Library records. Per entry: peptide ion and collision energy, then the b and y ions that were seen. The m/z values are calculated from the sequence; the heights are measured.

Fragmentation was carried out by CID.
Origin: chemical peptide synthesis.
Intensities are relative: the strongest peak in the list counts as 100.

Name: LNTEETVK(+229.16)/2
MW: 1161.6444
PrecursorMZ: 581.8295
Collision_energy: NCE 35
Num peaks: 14
228.134 4 b2
329.182 4 b3
376.276 100 y1
417.742 3 y5²⁺
458.225 9 b4
468.266 5 y6²⁺
475.344 23 y2
525.287 4 y7²⁺
576.392 25 y3
688.315 7 b6
705.434 18 y4
787.383 19 b7
834.477 8 y5
935.525 11 y6

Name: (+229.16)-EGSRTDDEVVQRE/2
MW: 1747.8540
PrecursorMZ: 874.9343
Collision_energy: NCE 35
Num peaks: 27
304.162 1 y2
359.213 4 b1
416.234 2 b2
432.220 2 y3
438.225 3 b6²⁺
495.738 6 b7²⁺
503.266 2 b3
531.289 3 y4
560.259 4 b8²⁺
609.794 2 b9²⁺
623.805 1 y10²⁺
630.357 25 y5
659.367 10 b4
667.321 2 y11²⁺
695.831 45 y12²⁺
723.357 7 b11²⁺
759.400 100 y6
760.415 61 b5
801.408 47 b12²⁺
989.453 4 y8
990.469 87 b7
1090.501 5 y9
1119.512 8 b8
1218.580 2 b9
1317.648 3 b10
1390.656 2 y12
1445.707 3 b11

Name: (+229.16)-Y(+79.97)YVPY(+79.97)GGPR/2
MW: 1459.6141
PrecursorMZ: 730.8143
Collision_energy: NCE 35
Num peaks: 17
272.172 9 y2
315.126 2 y5²⁺
329.193 15 y3
386.215 20 y4
473.200 33 b1
494.718 1 y8²⁺
629.244 10 y5
636.263 100 b2
726.297 12 y6
735.332 33 b3
825.365 45 y7
832.384 3 b4
988.429 25 y8
1075.414 14 b5
1132.436 14 b6
1189.457 16 b7
1286.510 15 b8

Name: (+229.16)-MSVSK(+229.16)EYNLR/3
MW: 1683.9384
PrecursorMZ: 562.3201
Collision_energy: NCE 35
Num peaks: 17
175.119 8 y1
288.203 3 y2
361.211 9 b1
402.246 2 y3
448.243 7 b2
496.304 28 b5²⁺
526.309 3 y6²⁺
547.311 48 b3
565.309 6 y4
569.825 8 y7²⁺
619.359 8 y8²⁺
634.343 3 b4
642.357 28 b7²⁺
662.875 41 y9²⁺
694.352 3 y5
699.379 100 b8²⁺
755.921 55 b9²⁺

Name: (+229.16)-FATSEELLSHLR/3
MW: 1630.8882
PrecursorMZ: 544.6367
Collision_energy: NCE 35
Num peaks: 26
175.119 5 y1
213.135 4 y3²⁺
256.651 4 y4²⁺
288.203 10 y2
313.193 9 y5²⁺
369.735 15 y6²⁺
377.239 2 b1
425.262 32 y3
434.256 10 y7²⁺
448.276 22 b2
498.777 6 y8²⁺
512.294 100 y4
549.323 7 b3
592.817 2 y10²⁺
625.378 51 y5
628.336 6 y11²⁺
636.355 15 b4
672.854 8 b10²⁺
729.396 13 b11²⁺
738.462 24 y6
765.398 21 b5
867.505 6 y7
894.441 51 b6
1007.525 20 b7
1120.609 4 b8
1207.641 1 b9

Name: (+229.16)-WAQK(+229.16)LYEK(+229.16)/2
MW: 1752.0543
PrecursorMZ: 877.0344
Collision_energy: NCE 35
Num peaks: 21
376.276 81 y1
416.250 42 b1
486.805 7 b4²⁺
487.287 38 b2
505.318 40 y2
543.347 5 b5²⁺
569.865 16 y5²⁺
615.345 31 b3
624.879 31 b6²⁺
633.895 20 y6²⁺
668.382 91 y3
669.413 91 y7²⁺
689.400 57 b7²⁺
781.466 79 y4
972.603 64 b4
1085.687 64 b5
1138.724 36 y5
1248.750 45 b6
1266.782 39 y6
1337.819 70 y7
1377.793 100 b7

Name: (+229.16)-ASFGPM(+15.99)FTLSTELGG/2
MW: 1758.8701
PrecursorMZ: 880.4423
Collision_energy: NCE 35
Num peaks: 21
301.207 10 b1
375.187 10 y4
388.239 10 b2
476.235 10 y5
535.308 29 b3
563.267 33 y6
592.329 5 b4
676.351 24 y7
777.399 33 y8
836.417 62 b6
924.467 5 y9
983.486 29 b7
1084.533 29 b8
1168.555 5 y11
1197.618 100 b9
1225.577 19 y12
1284.650 29 b10
1372.645 5 y13
1385.697 19 b11
1459.677 10 y14
1514.740 14 b12

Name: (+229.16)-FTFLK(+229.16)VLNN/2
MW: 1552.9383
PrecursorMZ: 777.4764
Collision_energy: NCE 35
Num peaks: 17
377.239 9 b1
459.256 1 y4
478.286 5 b2
548.352 21 b5²⁺
589.361 4 y8²⁺
597.886 32 b6²⁺
625.355 8 b3
654.428 74 b7²⁺
711.450 100 b8²⁺
738.439 14 b4
816.514 7 y5
929.598 4 y6
1076.667 4 y7
1095.697 3 b5
1177.714 8 y8
1194.765 3 b6
1307.849 3 b7

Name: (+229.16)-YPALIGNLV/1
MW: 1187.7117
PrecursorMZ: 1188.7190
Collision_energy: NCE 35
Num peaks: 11
393.234 23 b1
490.286 5 b2
515.319 2 y5
561.323 33 b3
628.403 2 y6
674.407 76 b4
787.492 85 b5
796.493 46 y8
844.513 22 b6
958.556 74 b7
1071.640 100 b8

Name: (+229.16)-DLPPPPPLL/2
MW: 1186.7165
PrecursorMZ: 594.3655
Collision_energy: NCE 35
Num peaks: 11
342.239 12 y3
439.292 100 y4
458.281 100 b2
536.344 56 y5
555.334 36 b3
633.397 20 y6
652.387 60 b4
730.450 72 y7
749.440 84 b5
846.492 24 b6
1056.629 12 b8

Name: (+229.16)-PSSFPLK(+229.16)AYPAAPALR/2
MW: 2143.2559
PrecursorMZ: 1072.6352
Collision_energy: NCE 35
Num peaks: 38
359.240 1 y3
414.255 11 b2
456.293 18 y4
465.264 1 y9²⁺
501.287 27 b3
527.330 7 y5
598.367 4 y6
643.897 9 b8²⁺
648.355 37 b4
695.420 78 y7
700.435 3 y11²⁺
725.429 9 b9²⁺
745.408 7 b5
748.961 41 y12²⁺
773.955 5 b10²⁺
809.474 21 b11²⁺
822.495 14 y13²⁺
844.992 12 b12²⁺
858.492 44 b6
866.011 8 y14²⁺
893.519 5 b13²⁺
909.527 32 y15²⁺
929.037 7 b14²⁺
929.520 44 y9
985.579 22 b15²⁺
1215.750 32 b7
1286.787 44 b8
1399.862 9 y11
1449.851 65 b9
1496.915 100 y12
1617.940 10 b11
1643.984 16 y13
1688.978 35 b12
1731.016 13 y14
1786.030 1 b13
1818.047 17 y15
1857.068 3 b14
1970.151 20 b15

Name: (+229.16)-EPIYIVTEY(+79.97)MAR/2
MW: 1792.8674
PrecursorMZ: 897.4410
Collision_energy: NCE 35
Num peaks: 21
359.213 69 b1
377.197 7 y3
456.266 5 b2
475.196 17 y7²⁺
531.738 2 y8²⁺
620.226 2 y4
669.812 7 y10²⁺
718.338 27 y11²⁺
732.413 2 b4
749.269 2 y5
845.497 2 b5
850.316 11 y6
949.385 2 y7
1045.613 2 b7
1062.469 1 y8
1174.656 3 b8
1225.532 2 y9
1338.616 21 y10
1417.685 21 b9
1435.669 100 y11
1619.763 4 b11

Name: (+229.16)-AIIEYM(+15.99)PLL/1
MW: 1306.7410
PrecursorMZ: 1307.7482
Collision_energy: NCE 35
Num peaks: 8
414.291 8 b2
527.375 13 b3
656.418 39 b4
819.481 66 b5
894.464 2 y7
966.517 100 b6
1063.570 11 b7
1176.654 32 b8